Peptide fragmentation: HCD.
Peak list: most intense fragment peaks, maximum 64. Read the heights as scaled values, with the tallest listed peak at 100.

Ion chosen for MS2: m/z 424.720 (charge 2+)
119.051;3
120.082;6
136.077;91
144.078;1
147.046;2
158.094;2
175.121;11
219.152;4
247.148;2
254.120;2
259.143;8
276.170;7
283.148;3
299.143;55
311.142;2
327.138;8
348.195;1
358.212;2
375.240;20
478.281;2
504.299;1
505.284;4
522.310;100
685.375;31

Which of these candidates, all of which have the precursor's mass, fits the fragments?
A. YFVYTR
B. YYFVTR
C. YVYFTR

Candidate B. b and y ions matched in the spectrum: 4 for A, 6 for B and 3 for C.

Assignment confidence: 99%
Labelled peaks: 175.121 = y_1+ +R, 276.170 = y_2+ +T, 375.240 = y_3+ +V, 522.310 = y_4+ +F, 685.375 = y_5+ +Y, 327.138 = b_2+ +YY, 158.094 = y_1-NH3+, 259.143 = y_2-NH3+, 358.212 = y_3-NH3+, 504.299 = y_4-H2O+, 505.284 = y_4-NH3+, 299.143 = a_2+, 219.152 = internal FV-CO, 247.148 = internal FV, 283.148 = internal YF-CO, 311.142 = internal YF, 348.195 = internal FVT, 120.082 = Imm-F, 136.077 = Imm-Y